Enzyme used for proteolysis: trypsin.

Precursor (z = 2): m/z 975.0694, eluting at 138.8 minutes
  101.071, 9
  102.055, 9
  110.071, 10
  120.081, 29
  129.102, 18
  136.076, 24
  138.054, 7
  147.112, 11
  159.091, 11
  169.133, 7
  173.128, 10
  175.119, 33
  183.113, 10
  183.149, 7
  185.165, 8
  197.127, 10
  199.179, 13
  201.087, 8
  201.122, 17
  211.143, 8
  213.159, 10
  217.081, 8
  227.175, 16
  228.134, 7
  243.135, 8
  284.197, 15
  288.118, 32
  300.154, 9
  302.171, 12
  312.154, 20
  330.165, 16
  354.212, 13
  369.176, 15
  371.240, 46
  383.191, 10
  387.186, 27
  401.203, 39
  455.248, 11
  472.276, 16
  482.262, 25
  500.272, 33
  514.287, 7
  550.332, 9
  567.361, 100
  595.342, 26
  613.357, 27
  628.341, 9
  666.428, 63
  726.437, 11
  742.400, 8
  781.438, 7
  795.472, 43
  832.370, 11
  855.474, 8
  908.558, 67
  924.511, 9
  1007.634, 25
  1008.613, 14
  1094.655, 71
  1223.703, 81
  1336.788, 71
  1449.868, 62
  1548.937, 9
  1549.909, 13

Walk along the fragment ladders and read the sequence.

Since the precursor at m/z 975.0694 has charge 2+, its neutral mass is 1948.124 Da.

y series, C-terminal end first, starting from the mass of water plus a proton (19.018):
y1 175.119: +156.101 = R
y3 371.240: +196.121 = a gap, perhaps P + V
y5 567.361: +196.121 = a gap, perhaps P + V
y6 666.428: +99.067 = V
y7 795.472: +129.044 = E
y8 908.558: +113.086 = L/I
y9 1007.634: +99.076 = V
y10 1094.655: +87.021 = S
y11 1223.703: +129.048 = E
y12 1336.788: +113.085 = L/I
y13 1449.868: +113.080 = L/I
y14 1548.937: +99.069 = V
Whole peptide (MH+) minus the last y ion: 400.19 = unidentified residues

The b ladder begins at 1.007 (a proton) and is read from the N-terminus:
b2 201.122: +200.115 = a gap, perhaps L/I + S, or T + V
b3 330.165: +129.043 = E
b4 401.203: +71.038 = A
b5 500.272: +99.069 = V
b6 613.357: +113.085 = L/I
b7 726.437: +113.080 = L/I
b8 855.474: +129.037 = E

Putting the steps together: (200.115 Da)EAVLLESVLEV(196.121 Da)(196.121 Da)R. This is not a full sequence. L = Leu or Ile.

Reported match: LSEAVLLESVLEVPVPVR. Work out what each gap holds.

The gap of 200.115 is LS, calculated 200.116.
The gap of 196.121 is PV, calculated 196.121.
The gap of 196.121 is PV, calculated 196.121.
The whole peptide comes to 1948.124 Da, against 1948.124 measured.

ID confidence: very high, 99%
Matched peaks:
  102.055 Imm-E
  169.133 internal VP-CO
  173.128 a2
  175.119 y1
  183.113 b2-H2O
  185.165 internal VL-CO
  197.127 internal VP
  199.179 internal LL-CO
  201.087 internal EA
  201.122 b2
  213.159 internal VL
  217.081 internal SE
  227.175 internal LL
  243.135 internal LE
  284.197 internal AVL
  288.118 internal SEA
  300.154 internal EAV
  302.171 a3
  312.154 b3-H2O
  330.165 b3
  354.212 y3-NH3
  371.240 y3
  383.191 b4-H2O
  387.186 internal SEAV
  401.203 b4
  472.276 a5
  482.262 b5-H2O
  500.272 b5
  550.332 y5-NH3
  567.361 y5
  595.342 b6-H2O
  613.357 b6
  666.428 y6
  726.437 b7
  795.472 y7
  855.474 b8
  908.558 y8
  924.511 b9-H2O
  1007.634 y9
  1094.655 y10
  1223.703 y11
  1336.788 y12
  1449.868 y13
  1548.937 y14